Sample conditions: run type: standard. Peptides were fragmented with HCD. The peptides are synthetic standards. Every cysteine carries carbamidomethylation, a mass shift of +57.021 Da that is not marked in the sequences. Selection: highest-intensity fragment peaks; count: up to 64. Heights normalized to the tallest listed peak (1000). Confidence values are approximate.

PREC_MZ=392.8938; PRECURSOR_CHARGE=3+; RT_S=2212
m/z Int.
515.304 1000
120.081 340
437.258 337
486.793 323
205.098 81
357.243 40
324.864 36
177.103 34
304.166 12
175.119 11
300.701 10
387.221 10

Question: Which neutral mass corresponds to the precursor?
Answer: 1175.660 Da, found by subtracting 1.00728 from the m/z and multiplying the difference by 3.

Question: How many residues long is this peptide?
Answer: 10 residues in total.

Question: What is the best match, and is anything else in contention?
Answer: FGVCLIGVRR
How sure: 99%
Next best: none found

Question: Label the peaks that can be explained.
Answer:
- imm. F, 120.081
- y1, 175.119
- a2, 177.103
- b2, 205.098
- y5^2, 300.701
- b3, 304.166
- y8^3, 324.864
- y6^2, 357.243
- prec-17^3, 387.221
- y7^2, 437.258
- y8^2, 486.793
- y9^2, 515.304